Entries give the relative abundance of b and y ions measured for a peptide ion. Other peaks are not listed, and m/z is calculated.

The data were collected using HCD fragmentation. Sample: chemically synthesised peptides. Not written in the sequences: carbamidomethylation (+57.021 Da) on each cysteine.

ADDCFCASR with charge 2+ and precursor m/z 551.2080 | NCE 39
175.119[300] y1
187.071[370] b2
262.151[240] y2
302.098[190] b3
333.188[380] y3
400.663[20] y6++
462.129[20] b4
493.219[960] y4
640.287[1000] y5
800.318[480] y6
915.345[360] y7
1030.372[100] y8

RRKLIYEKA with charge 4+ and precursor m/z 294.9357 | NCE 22
185.468[40] b4+++
218.150[750] y2
221.156[330] b3++
223.162[190] b5+++
255.632[250] y4++
277.517[160] b6+++
277.698[550] b4++
320.531[130] b7+++
334.240[880] b5++
347.193[800] y3
363.229[160] b8+++
415.772[300] b6++
480.293[750] b7++
510.256[1000] y4
554.389[50] b4
623.340[40] y5

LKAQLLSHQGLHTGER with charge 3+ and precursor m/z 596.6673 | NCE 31
175.119[130] y1
181.095[20] y3++
242.186[170] b2
300.148[30] y5++
304.162[10] y2
313.223[70] b3
361.183[60] y3
441.282[20] b4
449.230[20] y8++
462.231[110] y4
510.303[30] b9++
517.760[180] y9++
538.814[20] b10++
554.366[30] b5
561.276[210] y10++
595.356[30] b11++
599.290[190] y5
617.818[230] y11++
674.360[280] y12++
712.374[50] y6
738.389[120] y13++
769.395[290] y7
773.908[1000] y14++
837.955[90] y15++
891.541[20] b8
897.454[200] y8
1034.513[80] y9
1121.545[140] y10
1234.629[30] y11
1347.713[20] y12

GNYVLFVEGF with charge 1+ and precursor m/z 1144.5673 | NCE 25
335.135[387] b3
352.150[237] y3
434.203[452] b4
547.287[441] b5
598.287[247] y5
694.356[1000] b6
711.371[258] y6
793.424[624] b7
922.467[495] b8
979.488[183] b9